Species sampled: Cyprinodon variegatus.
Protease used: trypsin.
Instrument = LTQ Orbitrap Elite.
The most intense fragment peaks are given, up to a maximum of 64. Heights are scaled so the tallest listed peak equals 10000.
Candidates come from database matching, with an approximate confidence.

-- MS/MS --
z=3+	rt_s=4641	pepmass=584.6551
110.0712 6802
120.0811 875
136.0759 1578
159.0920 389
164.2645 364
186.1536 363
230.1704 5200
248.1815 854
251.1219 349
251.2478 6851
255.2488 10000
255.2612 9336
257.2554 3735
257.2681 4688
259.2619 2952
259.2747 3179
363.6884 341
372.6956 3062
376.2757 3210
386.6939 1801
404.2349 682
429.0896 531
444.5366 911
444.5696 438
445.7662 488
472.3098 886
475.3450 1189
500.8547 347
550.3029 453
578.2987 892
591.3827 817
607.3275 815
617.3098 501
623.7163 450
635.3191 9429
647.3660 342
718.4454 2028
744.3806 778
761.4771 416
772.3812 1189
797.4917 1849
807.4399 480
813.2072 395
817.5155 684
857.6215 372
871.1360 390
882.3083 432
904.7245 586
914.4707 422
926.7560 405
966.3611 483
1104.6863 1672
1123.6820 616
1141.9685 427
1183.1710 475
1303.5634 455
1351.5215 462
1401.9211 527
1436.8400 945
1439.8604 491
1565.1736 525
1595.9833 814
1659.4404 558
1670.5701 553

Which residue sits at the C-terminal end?
K (lysine).

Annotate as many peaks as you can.
376.2757 is y1 +K[+229.1629], 475.3450 is y2 +V, 718.4454 is y4 +GW, 817.5155 is y5 +V, 404.2349 is b2 +[+229.1629]-SS, 578.2987 is b4 +SS, 635.3191 is b5 +G, 772.3812 is b6 +H, 386.6939 is b6²⁺, 617.3098 is b5-H2O, 550.3029 is a4, 607.3275 is a5, 744.3806 is a6, 110.0712 is imm H, 136.0759 is imm Y, 159.0920 is imm W, 230.1704 is tag ion

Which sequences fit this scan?
[+229.1629]-SSSSGHYVGWVK[+229.1629]
Match confidence: 99%
Alternatives: none close

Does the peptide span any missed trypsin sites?
None.

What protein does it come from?
Ubiquitin carboxyl-terminal hydrolase (A0A3Q2G4A6), residues 438 to 449.